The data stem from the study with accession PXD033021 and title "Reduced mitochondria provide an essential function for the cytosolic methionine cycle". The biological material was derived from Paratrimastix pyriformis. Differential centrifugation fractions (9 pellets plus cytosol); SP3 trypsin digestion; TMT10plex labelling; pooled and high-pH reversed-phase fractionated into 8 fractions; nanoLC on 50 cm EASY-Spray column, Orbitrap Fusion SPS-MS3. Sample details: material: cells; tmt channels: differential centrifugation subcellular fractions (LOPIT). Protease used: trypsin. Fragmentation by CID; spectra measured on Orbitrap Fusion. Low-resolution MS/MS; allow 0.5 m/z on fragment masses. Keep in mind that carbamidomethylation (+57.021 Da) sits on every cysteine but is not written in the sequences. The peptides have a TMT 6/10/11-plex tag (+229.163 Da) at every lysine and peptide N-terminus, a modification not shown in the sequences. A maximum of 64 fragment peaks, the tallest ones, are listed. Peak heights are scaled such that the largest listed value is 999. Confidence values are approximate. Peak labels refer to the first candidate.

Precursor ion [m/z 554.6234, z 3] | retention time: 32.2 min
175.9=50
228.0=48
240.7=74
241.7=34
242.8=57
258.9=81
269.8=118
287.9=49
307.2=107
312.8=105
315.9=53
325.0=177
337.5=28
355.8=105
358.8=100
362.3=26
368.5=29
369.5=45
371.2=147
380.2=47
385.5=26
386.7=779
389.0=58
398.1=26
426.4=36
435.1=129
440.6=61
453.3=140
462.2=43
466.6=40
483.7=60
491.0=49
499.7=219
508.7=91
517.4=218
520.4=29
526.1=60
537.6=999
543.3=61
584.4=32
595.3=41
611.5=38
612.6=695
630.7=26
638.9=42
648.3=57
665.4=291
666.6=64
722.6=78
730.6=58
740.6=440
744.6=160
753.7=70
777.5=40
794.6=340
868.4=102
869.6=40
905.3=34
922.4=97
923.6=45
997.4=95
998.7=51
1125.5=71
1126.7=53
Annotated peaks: 537.6 -> y4 | 665.4 -> y5 | 794.6 -> y6 | 398.1 -> y6^2+ | 922.4 -> y7 | 526.1 -> y8^2+ | 638.9 -> y10^2+ | 386.7 -> b2 | 483.7 -> b3 | 612.6 -> b4 | 740.6 -> b5 | 371.2 -> b5^2+ | 435.1 -> b6^2+ | 499.7 -> b7^2+ | 744.6 -> b11^2+ | 368.5 -> b2-H2O | 722.6 -> b5-H2O | 923.6 -> y7 isotope
Match: GVPEQQEQPQHR
Estimated confidence: high
Monoisotopic mass: 1660.8484 Da | Matched intensity: 61% | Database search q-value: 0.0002 | Taxon: Paratrimastix pyriformis | Measured neutral mass: 1660.848 Da | Residues whose order the peaks leave open: G1-V2, P9-H11